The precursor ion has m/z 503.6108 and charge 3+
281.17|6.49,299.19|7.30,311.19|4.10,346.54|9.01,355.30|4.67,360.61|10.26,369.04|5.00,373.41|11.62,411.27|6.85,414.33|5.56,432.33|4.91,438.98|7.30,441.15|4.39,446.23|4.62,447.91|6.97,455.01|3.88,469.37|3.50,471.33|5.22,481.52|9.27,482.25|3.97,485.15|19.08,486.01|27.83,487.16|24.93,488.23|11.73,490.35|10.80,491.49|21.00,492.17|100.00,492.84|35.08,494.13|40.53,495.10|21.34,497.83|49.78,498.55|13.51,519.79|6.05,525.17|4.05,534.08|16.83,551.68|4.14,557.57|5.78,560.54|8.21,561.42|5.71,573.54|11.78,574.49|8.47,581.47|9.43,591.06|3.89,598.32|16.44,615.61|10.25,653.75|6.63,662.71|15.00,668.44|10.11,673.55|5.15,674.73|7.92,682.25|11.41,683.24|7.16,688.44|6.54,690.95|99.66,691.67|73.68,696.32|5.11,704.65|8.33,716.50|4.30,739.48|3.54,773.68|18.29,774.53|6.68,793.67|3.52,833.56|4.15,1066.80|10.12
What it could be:
* KGEKPPVGTQNPTR: 0.99
Molecular formula: C64H109N21O21
Calculated mass: 1507.8107 Da
Error: -0.1 ppm
Intensity explained: 31%
Cleavages seen: 8 of 13
Stretches of unproven order: P5-V7, Q10-N11, P12-R14
Fragment matches: 369.04 -> b7^2, 373.41 -> y3, 447.91 -> b9^2, 469.37 -> y4-H2O, 497.83 -> parent-H2O^3, 534.08 -> y10^2, 598.32 -> y11^2, 615.61 -> y5, 662.71 -> y12^2, 682.25 -> y13-H2O^2, 690.95 -> y13^2, 716.50 -> y6, 773.68 -> y7, 774.53 -> y7 M+1, 793.67 -> b8, 1066.80 -> y10

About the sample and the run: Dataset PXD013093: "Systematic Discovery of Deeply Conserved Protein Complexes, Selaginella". Organism of origin: Selaginella moellendorffii. Recorded for this sample: run type: fraction series; material: green tissue; extract: native protein extract, size exclusion chromatography; fraction: SEC fraction 04. Peptides were generated by digestion with trypsin. Analysis was carried out on Orbitrap Fusion Lumos. Fragment tolerance: 0.5 m/z.